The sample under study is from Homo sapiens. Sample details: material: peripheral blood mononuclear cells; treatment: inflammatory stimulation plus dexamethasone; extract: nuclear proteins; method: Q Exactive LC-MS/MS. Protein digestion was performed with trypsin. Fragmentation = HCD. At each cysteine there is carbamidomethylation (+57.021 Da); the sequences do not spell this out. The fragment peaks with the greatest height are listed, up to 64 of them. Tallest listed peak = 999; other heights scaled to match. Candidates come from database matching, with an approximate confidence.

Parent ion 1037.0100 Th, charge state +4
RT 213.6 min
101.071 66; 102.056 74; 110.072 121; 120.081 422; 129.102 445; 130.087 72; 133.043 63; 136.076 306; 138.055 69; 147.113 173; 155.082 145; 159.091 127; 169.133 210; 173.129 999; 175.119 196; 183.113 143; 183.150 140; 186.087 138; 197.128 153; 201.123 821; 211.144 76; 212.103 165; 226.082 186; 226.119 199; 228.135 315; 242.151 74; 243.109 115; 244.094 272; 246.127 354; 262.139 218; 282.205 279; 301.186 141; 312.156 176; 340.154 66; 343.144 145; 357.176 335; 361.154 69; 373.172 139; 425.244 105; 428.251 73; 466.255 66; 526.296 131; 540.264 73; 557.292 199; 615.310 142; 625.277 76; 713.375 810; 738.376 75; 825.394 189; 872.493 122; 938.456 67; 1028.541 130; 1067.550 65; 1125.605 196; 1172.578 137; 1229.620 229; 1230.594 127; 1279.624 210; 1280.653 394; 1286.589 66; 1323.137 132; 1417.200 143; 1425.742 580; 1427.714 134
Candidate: SLLNEIESIYDERQEQATEENAGVPVGPHLSLAYEDK as its M+1 isotope
Posterior probability: 90%
Modifications: none
Calculated mass: 4142.9920 Da
Explained intensity: 62%
Bond coverage: 11 of 36
Protein match: Paired amphipathic helix protein Sin3a (SIN3A, Q96ST3)
Protein's organism: Homo sapiens
Interpreted peaks: imm. Q = 101.07; imm. E = 102.06; imm. H = 110.07; y1-H2O = 129.10; y1-NH3 = 130.09; imm. Y = 136.08; y1 = 147.11; int(GP) = 155.08; int(VP-CO) = 169.13; a2 = 173.13; b2-H2O = 183.11; int(NA) = 186.09; int(VP) = 197.13; b2 = 201.12; int(NE-H2O) = 226.08; int(LN) = 228.14; int(NAG) = 243.11; int(NE) = 244.09; y2 = 262.14; int(LNE) = 357.18; y3-H2O = 373.17; b4 = 428.25; b5-NH3 = 540.26; b5 = 557.29; y11++ = 615.31; y5 = 625.28; y13++ = 713.38; y6 = 738.38; y7 = 825.39; y10 = 1172.58; y11 = 1229.62; y13 = 1425.74